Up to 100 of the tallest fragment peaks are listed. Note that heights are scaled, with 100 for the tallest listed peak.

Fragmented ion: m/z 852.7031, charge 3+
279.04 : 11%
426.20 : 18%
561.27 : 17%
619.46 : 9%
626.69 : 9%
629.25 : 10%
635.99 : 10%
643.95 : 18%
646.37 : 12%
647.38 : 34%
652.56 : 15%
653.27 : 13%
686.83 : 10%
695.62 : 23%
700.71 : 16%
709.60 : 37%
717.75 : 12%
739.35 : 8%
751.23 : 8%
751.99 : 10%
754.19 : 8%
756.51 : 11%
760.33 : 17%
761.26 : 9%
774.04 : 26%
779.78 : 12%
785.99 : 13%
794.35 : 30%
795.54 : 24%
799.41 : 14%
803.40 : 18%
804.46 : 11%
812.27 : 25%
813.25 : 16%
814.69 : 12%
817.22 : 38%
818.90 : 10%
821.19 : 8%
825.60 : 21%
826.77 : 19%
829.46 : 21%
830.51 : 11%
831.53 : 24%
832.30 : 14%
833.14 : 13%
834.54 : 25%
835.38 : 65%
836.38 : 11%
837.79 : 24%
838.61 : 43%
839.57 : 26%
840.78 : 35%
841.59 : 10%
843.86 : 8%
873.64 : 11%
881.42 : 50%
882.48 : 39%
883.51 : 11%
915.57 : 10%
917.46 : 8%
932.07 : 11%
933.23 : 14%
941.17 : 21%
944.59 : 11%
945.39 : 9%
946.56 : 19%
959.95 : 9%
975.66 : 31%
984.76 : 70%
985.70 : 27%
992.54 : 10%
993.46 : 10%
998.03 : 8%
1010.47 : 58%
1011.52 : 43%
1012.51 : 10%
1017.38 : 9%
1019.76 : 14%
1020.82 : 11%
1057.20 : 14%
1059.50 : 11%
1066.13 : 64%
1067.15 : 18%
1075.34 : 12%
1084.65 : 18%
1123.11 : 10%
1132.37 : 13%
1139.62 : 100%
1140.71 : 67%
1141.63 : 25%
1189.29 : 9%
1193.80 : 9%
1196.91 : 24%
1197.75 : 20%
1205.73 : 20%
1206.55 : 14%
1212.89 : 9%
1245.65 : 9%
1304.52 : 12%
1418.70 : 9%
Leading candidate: YDFYSEQKQDLEESM[Oxidation]EEIEK (0.99)
Modifications: oxidation on M15
Molecular formula: C110H162N24O44S
Calculated monoisotopic mass: 2555.0897 Da
Share of listed intensity explained: 36%
Bonds covered: 12 of 19
Neutral mass: 2555.087 Da
Stretches of unproven order: Y1-D2, E6-D10, I18-E19
Marked peaks:
- 279.04: b2
- 426.20: b3
- 647.38: y5
- 653.27: b10++
- 709.60: b11++
- 774.04: b12++
- 794.35: y6
- 838.61: b13++
- 881.42: y7
- 941.17: y15++
- 975.66: y16-H2O++
- 984.76: y16++
- 993.46: y8-NH3
- 1010.47: y8
- 1011.52: y8 iso1
- 1066.13: y17++
- 1084.65: b17++
- 1139.62: y18++ or y9
- 1205.73: b19++
- 1304.52: b10

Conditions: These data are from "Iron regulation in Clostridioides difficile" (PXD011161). The sample analysed here came from Clostridioides difficile 050-P50-2011. The sample: material: cells (cytoplasmic proteome); genotype: wild type; treatment: low iron; dose: 0.2 µM iron; time: exponential growth phase; medium: Clostridium difficile minimal medium (CDMM). The protein sample was treated with trypsin for digestion. Instrument = LTQ Orbitrap Elite; fragmentation = CID. Fragment tolerance: 0.5 m/z.